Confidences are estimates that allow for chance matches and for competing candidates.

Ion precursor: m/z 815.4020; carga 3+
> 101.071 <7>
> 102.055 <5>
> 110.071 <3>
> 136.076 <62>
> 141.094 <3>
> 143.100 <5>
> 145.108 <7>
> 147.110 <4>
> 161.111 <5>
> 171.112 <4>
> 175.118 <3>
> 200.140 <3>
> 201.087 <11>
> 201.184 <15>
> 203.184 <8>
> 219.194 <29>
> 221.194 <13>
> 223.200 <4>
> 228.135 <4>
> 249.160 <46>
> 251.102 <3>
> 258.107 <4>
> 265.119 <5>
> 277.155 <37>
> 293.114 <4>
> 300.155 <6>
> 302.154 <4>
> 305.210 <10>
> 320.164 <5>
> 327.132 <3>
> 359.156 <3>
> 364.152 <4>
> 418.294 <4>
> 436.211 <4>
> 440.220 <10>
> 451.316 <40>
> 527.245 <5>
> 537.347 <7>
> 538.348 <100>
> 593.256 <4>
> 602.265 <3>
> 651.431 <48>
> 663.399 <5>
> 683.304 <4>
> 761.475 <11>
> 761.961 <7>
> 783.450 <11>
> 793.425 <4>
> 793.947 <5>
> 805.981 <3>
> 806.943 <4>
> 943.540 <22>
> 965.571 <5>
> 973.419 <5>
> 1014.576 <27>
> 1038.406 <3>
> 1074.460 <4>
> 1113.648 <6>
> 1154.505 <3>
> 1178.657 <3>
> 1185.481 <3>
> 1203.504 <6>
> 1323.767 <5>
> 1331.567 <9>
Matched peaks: imm. Q at 101.07; imm. E at 102.06; imm. Y at 136.08; internal-VA at 171.11; internal-QV-CO at 200.14; internal-AE at 201.09; internal-QV at 228.14; a(2) at 249.16; internal-YS at 251.10; internal-EQ at 258.11; internal-EY-CO at 265.12; b(2) at 277.16; internal-EY at 293.11; internal-VAE at 300.16; tag ion at 305.21; internal-YY at 327.13; internal-TEQ at 359.16; b(3) at 440.22; y(1) at 451.32; b(4) at 527.25; y(2) at 538.35; y(3) at 651.43; b(6)-H2O at 683.30; y(11)(2+) at 793.43; y(5) at 943.54; b(9) at 973.42; y(6) at 1014.58; b(10) at 1074.46; y(7) at 1113.65; b(11) at 1203.50; b(12) at 1331.57
Matches: {"IYYSSSTGNTEQVAEYISK[+304.2054]": "99%"}
Mods: an iTRAQ 8-plex tag on K19; Precursor error: -9.0 ppm; Matched intensity: 71%; From protein: Flavodoxin-like domain-containing protein (PTTT1_LOCUS35102, A0A8J9X989); Measured neutral mass: 2443.184 Da

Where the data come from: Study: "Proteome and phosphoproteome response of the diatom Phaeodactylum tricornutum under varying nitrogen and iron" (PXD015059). The sample was prepared from Phaeodactylum tricornutum. The protein sample was treated with trypsin for digestion. Which instrument? LTQ Orbitrap Velos.